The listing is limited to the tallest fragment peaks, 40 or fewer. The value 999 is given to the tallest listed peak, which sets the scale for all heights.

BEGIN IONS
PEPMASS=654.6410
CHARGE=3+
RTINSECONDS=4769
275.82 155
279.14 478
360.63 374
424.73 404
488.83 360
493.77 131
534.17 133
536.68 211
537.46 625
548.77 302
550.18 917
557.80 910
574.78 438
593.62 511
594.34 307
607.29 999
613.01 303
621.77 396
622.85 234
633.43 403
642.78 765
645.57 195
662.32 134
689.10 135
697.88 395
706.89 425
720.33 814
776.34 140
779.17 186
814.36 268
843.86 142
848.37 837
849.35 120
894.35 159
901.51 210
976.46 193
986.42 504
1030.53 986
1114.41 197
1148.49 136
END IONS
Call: (tmt)-DDFLQQN(deam)GYTPYDR
Est. probability: 85%
Modifications: a TMT 6/10/11-plex tag on the N-terminus and deamidation on N7; Mass error: +0.3 ppm; Explained intensity: 55%; From protein: V-type proton ATPase catalytic subunit A (ATP6V1A, P38606); Residues: 517-530; Species: Homo sapiens; Residues the ladder does not order: D1-F3, N7-G8, Y9-T10, P11-D13
Identified fragments:
* 550.18 = y4
* 275.82 = y4++
* 814.36 = y6
* 986.42 = y8
* 493.77 = y8++
* 1114.41 = y9
* 557.80 = y9++
* 621.77 = y10++
* 607.29 = b3
* 720.33 = b4
* 848.37 = b5
* 976.46 = b6
* 1148.49 = b8
* 574.78 = b8++
* 706.89 = b10++
* 894.35 = b13++
* 537.46 = b7-H2O++
* 697.88 = b10-H2O++
* 849.35 = b5 M+1

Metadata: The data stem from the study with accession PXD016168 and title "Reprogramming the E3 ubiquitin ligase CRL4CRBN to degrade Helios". Source organism: Homo sapiens. Experimental condition: run type: fraction series; strain: Jurkat; material: cells; health: T-cell acute lymphoblastic leukemia cell line; time: 4 hours; tmt channels: vehicle (DMSO) x3, ALV1 1 µM, ALV2 1 µM; fraction: 6. Peptides were produced with trypsin as the protease. Fragmentation by CID; spectra measured on Orbitrap Fusion Lumos. MS2 resolution: low (0.5 m/z tolerance).